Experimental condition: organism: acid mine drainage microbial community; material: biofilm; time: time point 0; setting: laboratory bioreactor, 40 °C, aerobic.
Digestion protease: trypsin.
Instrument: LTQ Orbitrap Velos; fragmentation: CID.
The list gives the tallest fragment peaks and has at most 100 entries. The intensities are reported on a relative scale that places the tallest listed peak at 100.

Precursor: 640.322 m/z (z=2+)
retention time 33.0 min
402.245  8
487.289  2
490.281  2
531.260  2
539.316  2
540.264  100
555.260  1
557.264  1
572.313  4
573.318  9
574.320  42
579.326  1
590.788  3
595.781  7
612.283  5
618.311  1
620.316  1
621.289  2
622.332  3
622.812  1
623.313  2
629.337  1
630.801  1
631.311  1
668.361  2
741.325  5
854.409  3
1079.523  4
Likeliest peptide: VTPQIEGGGHER, very strong
Calculated mass: 1278.6317 Da; Bonds covered: 6 of 11; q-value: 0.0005; Residues the ladder does not order: P3-Q4, G8-R12
Labelled peaks:
531.26 y10-18^2
539.32 b5
540.26 y10^2
555.26 y5
590.79 y11^2
612.28 y6
631.31 prec-18^2
668.36 b6
741.33 y7
854.41 y8
1079.52 y10